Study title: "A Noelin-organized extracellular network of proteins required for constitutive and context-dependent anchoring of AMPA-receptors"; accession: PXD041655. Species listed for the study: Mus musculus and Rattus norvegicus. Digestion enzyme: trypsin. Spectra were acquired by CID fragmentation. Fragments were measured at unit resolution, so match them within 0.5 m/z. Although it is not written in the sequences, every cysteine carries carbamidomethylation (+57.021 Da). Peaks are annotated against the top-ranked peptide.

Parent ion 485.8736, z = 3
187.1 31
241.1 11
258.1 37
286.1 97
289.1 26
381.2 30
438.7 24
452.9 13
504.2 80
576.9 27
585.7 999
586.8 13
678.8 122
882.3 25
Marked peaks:
289.1: y2+ +NR
381.2: y6++
438.7: y7++ +D
504.2: y8++ +M
585.7: y9++ +Y
678.8: y10++ +W
286.1: b2+ +VW
576.9: y9-H2O++
258.1: a2+
Top hit: VWYMDGYHN(deam)NR (0.85); else VWYMDGYHNN(deam)R (0.10)
Same sequence; the site is what is uncertain.
PTMs: deamidation on N9
Precursor error: -3.3 ppm
Share of listed intensity explained: 94%
Backbone bonds with an ion: 6 of 10
Measured neutral mass: 1454.599 Da